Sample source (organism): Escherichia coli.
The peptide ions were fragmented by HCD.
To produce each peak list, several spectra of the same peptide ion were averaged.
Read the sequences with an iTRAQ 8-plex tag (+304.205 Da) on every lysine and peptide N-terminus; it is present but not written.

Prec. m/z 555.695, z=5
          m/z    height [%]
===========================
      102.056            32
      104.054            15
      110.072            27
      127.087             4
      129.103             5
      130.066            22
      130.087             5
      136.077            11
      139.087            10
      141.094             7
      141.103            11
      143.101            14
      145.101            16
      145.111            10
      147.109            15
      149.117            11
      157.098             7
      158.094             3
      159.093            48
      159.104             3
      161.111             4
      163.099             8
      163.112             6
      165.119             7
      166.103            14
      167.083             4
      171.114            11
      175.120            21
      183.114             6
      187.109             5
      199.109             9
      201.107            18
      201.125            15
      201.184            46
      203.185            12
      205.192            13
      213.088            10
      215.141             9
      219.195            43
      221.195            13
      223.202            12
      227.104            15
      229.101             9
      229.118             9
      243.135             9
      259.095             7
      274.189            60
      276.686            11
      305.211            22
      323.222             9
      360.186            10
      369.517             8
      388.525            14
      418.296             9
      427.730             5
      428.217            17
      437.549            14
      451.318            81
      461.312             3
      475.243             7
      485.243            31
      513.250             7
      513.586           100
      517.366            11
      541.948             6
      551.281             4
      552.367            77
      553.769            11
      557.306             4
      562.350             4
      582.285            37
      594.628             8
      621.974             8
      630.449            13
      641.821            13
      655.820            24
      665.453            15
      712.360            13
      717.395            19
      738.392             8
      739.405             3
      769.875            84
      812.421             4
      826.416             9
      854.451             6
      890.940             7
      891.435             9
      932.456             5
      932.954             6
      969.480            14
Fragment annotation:
ion	m/z
y1	451.32
y2	552.37
y2 2+	276.69
y3	665.45
b1	461.31
b4	854.45
b4 2+	427.73
b5	969.48
b5 2+	485.24
b6 2+	553.77
b6 3+	369.52
b7 2+	582.29
b7 3+	388.53
b8 2+	655.82
b8 3+	437.55
b9 2+	712.36
b9 3+	475.24
b10 2+	769.88
b10 3+	513.59
b11 2+	826.42
b11 3+	551.28
b12 2+	890.94
b13-H2O 2+	932.46
b13-NH3 2+	932.95
internal TP-CO	171.11
internal TP	199.11
internal PM-CO	201.11
internal LD-CO	201.13
internal LT	215.14
internal PM	229.10
internal LD	229.12
internal IE	243.14
immonium E	102.06
immonium M	104.05
immonium H	110.07
whole tag	305.21
b12 2+ 13C	891.44
Potential peptides:
#1 RFMDDHGFLDIETPMLTK - 0.99
Elemental formula: C110[13C]14H196N30[15N]2O35S2; Explained intensity: 54%; Order not shown by the fragments: F2-D4, T13-M15